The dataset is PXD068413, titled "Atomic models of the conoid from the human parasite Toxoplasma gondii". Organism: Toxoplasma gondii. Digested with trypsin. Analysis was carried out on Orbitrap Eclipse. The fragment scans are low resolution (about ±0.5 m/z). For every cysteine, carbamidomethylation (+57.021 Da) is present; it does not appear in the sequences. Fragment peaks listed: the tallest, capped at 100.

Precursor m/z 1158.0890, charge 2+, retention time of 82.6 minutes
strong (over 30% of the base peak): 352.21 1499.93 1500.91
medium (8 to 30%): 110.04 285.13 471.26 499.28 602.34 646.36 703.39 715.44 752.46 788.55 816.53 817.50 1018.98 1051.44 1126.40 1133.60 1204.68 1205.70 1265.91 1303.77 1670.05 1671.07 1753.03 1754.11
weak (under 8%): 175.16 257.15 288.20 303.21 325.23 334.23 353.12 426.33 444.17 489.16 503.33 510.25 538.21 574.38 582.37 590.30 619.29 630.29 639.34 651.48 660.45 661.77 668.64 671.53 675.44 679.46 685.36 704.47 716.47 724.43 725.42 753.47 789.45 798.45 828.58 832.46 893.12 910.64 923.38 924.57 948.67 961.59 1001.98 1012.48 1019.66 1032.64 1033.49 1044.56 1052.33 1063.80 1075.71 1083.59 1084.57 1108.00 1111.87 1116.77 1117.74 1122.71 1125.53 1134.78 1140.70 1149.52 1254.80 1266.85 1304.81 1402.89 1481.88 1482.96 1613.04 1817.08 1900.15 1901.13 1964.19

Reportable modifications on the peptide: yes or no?
Yes. Mods: oxidation on M5.

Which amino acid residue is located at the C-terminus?
R = arginine.

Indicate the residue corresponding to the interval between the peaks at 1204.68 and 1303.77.
For a gap of 99.09, the match is valine (V), with residue mass 99.07.

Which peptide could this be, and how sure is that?
TLHFM(+15.99)GLPVVATAEELSAEQR
Chance of being right: 99%

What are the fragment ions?
110.04 (Imm-H) | 175.16 (y1) | 285.13 (y2-H2O) | 303.21 (y2) | 334.23 (b3-H2O) | 352.21 (b3) | 353.12 (b3+i) | 471.26 (a4) | 499.28 (b4) | 503.33 (y4) | 590.30 (y5) | 646.36 (b5) | 675.44 (a6) | 703.39 (b6 or y6) | 788.55 (a7) | 798.45 (b7-H2O) | 816.53 (b7) | 817.50 (b7+i) | 832.46 (y7) | 961.59 (y8) | 1012.48 (b9) | 1032.64 (y9) | 1033.49 (y9+i) | 1051.44 (y19^2) | 1133.60 (y10) | 1134.78 (y10+i) | 1204.68 (y11) | 1205.70 (y11+i) | 1303.77 (y12) | 1304.81 (y12+i) | 1402.89 (y13) | 1481.88 (y14-H2O) | 1482.96 (y14-H2O+i) | 1499.93 (y14) | 1500.91 (y14+i) | 1670.05 (y16) | 1671.07 (y16+i) | 1817.08 (y17)

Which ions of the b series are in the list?
b3, b4, b5, b7 and b9.

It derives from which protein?
Uncharacterized protein (TGME49_234270, S8GEH3), residues 989 to 1009.

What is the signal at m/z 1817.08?
The signal at m/z 1817.08 is annotated y17: the last 17 residues (MGLPVVATAEELSAEQR), charge 1+.

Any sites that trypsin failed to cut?
None present.